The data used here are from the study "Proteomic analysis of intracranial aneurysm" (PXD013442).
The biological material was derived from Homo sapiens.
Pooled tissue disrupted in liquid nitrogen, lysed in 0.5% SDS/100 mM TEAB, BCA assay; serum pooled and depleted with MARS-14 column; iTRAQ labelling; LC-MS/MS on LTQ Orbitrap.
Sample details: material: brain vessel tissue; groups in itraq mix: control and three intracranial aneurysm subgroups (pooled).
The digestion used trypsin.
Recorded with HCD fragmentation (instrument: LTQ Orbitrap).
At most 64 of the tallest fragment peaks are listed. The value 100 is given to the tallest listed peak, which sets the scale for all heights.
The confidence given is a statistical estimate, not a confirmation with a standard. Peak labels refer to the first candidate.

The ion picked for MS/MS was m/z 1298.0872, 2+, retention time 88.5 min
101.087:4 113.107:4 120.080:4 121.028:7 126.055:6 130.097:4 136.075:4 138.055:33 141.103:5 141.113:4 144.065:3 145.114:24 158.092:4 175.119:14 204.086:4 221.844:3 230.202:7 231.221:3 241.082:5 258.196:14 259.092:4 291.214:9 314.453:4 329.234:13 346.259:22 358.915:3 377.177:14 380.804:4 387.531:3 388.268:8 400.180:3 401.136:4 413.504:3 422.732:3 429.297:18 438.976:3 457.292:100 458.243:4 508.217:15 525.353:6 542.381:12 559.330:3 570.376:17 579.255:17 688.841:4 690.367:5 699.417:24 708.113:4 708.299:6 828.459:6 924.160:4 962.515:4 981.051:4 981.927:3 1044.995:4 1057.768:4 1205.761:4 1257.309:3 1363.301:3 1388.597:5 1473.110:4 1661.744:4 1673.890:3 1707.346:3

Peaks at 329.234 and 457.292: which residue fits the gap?
Gap 128.058: glutamine (Q), residue mass 128.059.

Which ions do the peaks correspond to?
175.119 (y1), 377.177 (y3), 508.217 (y4), 579.255 (y5), 708.299 (y6), 258.196 (b1), 329.234 (b2), 457.292 (b3), 570.376 (b4), 699.417 (b5), 828.459 (b6), 158.092 (y1-17), 230.202 (a1), 429.297 (a3), 542.381 (a4), 241.082 (internal EE-18), 259.092 (internal EE)

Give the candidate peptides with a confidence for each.
(+144.10)-IAQLEEELEEEQGNMEAMSDR [confident]

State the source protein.
Myosin-11 (MYH11, P35749), residues 1738 to 1758.

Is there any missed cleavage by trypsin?
It has none.